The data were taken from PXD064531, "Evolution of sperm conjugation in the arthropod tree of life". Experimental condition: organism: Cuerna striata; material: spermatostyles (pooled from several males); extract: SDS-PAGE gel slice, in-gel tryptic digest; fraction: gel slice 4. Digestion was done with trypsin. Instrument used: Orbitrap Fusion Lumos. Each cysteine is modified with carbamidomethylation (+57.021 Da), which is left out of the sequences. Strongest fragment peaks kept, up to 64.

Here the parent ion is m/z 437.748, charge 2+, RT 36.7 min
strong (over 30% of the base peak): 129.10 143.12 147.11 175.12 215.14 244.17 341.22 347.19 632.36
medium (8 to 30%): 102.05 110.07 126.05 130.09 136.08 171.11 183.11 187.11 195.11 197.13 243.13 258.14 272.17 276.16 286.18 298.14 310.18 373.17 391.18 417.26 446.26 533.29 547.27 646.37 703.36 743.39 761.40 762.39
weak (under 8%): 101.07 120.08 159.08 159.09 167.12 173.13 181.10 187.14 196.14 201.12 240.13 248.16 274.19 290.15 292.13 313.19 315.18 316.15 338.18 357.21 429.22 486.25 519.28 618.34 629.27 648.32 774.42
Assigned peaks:
  102.05 E immonium
  129.10 y(1)-H2O
  130.09 y(1)-NH3
  147.11 y(1)
  215.14 a(2)
  243.13 b(2)
  258.14 y(2)-H2O
  276.16 y(2)
  286.18 int. SVV
  298.14 int. ESV-H2O
  316.15 int. ESV
  347.19 y(3)
  357.21 int. SVVA
  446.26 y(4)
  632.36 y(6)
  743.39 y(7)-H2O
  761.40 y(7)
Putative IDs:
1. IESVVAEK - 0.99
Modifications: none
Theoretical neutral mass: 873.4807 Da
Matched intensity: 41%
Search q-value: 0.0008
Protein match: Thioredoxin domain-containing protein (g.20793, A0A1B6EPB4)
Measured neutral mass: 873.481 Da
Order taken from the database: S3-V4